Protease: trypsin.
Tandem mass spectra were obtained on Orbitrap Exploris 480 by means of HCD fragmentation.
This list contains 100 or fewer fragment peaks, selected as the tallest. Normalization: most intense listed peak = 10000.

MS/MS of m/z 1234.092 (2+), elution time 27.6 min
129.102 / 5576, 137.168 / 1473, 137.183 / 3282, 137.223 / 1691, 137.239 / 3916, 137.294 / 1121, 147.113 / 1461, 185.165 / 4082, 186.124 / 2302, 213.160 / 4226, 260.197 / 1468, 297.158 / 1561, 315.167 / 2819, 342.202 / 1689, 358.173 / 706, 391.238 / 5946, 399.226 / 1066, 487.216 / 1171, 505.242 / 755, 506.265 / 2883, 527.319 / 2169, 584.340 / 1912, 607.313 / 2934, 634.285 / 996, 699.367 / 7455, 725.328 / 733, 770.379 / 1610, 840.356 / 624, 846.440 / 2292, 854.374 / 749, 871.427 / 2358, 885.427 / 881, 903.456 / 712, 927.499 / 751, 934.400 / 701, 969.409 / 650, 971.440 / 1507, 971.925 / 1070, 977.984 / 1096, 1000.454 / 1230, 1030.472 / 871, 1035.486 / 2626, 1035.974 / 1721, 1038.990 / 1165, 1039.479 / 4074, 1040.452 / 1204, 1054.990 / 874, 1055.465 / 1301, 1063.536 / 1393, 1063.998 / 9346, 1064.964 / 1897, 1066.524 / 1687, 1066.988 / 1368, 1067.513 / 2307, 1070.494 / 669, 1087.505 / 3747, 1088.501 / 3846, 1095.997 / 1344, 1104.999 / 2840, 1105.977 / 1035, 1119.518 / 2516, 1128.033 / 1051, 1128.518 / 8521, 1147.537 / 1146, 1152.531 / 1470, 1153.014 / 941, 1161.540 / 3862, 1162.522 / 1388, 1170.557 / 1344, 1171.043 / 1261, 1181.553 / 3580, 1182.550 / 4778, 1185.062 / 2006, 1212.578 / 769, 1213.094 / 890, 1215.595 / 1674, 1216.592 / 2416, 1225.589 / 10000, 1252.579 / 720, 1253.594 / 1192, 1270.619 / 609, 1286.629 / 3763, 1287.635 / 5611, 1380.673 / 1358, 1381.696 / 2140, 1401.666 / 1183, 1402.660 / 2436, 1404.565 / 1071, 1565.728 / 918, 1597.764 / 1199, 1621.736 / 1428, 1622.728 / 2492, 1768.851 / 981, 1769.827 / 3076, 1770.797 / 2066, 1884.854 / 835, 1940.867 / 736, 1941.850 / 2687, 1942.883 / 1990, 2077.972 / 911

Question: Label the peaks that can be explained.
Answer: 129.102 is y1-H2O, 147.113 is y1, 185.165 is a2, 213.160 is b2, 260.197 is y2, 297.158 is int EGK-H2O, 315.167 is int EGK, 342.202 is b3, 358.173 is int GKGD, 391.238 is y3, 399.226 is b4, 506.265 is y4, 527.319 is b5, 584.340 is b6, 607.313 is y5, 699.367 is b7, 770.379 is y6, 846.440 is b8, 871.427 is y7, 903.456 is b9, 1000.454 is y8, 1030.472 is b19-NH3²⁺, 1038.990 is b19²⁺, 1054.990 is y19-NH3²⁺, 1066.524 is b10, 1087.505 is y9, 1088.501 is y9 iso1, 1095.997 is b20-NH3²⁺, 1119.518 is y20-NH3²⁺, 1128.033 is y20²⁺, 1152.531 is b21-NH3²⁺, 1181.553 is b11, 1182.550 is b11 iso1, 1215.595 is y10, 1216.592 is y10 iso1, 1225.589 is p-NH3²⁺, 1252.579 is b12, 1286.629 is y11, 1287.635 is y11 iso1, 1380.673 is b13, 1401.666 is y12, 1621.736 is y14, 1622.728 is y14 iso1, 1940.867 is y17

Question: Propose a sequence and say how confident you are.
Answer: VIEGKGDFGYDAKSETYTDMLK
Confidence: 0.99
Close rivals: none

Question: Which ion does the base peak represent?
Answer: The peak at m/z 1225.589 is p-NH3²⁺: the whole peptide after loss of ammonia.